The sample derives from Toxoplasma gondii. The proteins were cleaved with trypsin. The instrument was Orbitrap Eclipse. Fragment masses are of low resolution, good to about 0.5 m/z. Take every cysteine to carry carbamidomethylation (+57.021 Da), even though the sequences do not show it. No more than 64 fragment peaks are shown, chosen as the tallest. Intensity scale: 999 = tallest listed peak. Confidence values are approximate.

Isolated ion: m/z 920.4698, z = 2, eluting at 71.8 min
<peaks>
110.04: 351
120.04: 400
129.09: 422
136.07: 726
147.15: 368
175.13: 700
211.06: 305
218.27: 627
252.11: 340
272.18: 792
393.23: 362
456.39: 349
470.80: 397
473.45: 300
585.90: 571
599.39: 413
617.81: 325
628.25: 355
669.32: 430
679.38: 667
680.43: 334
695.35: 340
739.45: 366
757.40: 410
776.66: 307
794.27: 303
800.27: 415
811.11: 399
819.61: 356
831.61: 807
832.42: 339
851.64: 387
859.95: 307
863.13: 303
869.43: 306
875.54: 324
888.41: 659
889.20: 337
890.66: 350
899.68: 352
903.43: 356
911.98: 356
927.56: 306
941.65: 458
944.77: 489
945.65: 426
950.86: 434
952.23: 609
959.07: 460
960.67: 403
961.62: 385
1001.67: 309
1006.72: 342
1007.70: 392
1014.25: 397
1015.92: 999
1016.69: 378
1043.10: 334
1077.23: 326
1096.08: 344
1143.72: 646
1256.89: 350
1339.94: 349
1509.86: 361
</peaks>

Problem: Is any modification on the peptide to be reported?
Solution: Yes, as follows: oxidation on M5.

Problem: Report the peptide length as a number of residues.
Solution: Length: 16 residues.

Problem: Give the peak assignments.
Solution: y1 147.15, y2 218.27, y7 831.61, y8 944.77, y10 1143.72, y11 1256.89, b13 1509.86, b6-18 679.38, imm. H 110.04, b6-18 13C 680.43, y7 13C 832.42

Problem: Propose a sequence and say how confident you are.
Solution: YSDAM(ox)LQALHSYLLAK (confident)

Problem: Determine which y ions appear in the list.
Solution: y1, y2, y7, y8, y10 and y11.

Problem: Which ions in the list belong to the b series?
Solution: b13.

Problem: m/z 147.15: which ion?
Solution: mz=147.15; ion=y1; description=the last residue (K), charge 1+

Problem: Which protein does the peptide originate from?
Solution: Formin FRM1 (FRM1, S8F5G6), residues 685 to 700.